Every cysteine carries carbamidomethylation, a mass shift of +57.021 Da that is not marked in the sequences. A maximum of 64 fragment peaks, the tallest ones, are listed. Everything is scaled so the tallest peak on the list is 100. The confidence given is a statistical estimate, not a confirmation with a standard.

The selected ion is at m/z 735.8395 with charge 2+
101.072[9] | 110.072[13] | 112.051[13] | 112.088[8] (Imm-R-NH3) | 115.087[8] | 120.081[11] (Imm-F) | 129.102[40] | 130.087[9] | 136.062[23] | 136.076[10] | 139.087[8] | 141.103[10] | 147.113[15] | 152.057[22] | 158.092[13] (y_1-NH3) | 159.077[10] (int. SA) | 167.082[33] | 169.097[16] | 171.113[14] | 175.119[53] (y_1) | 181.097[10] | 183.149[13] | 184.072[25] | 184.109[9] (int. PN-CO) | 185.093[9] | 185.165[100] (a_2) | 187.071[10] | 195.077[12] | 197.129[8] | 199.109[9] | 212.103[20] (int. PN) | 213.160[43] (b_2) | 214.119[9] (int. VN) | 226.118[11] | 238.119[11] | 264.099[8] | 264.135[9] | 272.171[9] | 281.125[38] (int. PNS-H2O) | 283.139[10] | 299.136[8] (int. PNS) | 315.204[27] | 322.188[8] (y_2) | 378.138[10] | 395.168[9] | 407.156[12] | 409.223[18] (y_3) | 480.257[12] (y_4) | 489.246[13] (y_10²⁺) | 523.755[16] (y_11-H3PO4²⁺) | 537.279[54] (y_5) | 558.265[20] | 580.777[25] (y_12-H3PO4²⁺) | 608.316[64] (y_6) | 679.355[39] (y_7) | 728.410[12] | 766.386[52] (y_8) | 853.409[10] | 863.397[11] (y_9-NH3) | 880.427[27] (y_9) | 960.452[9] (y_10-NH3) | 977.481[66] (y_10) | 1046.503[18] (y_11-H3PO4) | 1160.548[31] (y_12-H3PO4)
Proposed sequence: LVNS(+79.97)PNSAAGASFR [confident, 99%]
Modified residues: phosphorylation on S4
Elemental formula: C59H96N19O23P
Intensity explained: 61%
Backbone bonds with an ion: 11 of 13
Species: Neurospora crassa
Measured neutral mass: 1469.664 Da
Residues the ladder does not order: L1-V2, N3-S4

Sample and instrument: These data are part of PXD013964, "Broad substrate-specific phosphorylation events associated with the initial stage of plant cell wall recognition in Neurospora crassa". This one is from Neurospora crassa. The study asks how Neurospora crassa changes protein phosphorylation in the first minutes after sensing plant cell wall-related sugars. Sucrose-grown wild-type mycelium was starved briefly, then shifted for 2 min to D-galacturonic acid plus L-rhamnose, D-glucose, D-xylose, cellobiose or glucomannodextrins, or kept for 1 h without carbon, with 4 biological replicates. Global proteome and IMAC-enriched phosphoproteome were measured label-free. Recorded for this sample: strain: FGSC 2489; genotype: wild type; medium: Vogel's salts, pre-grown on 2% sucrose; treatment: D-glucose; dose: 2 mM; time: 2 minute; extract: IMAC phosphopeptide enrichment. For digestion, trypsin was used. Source instrument: Q Exactive.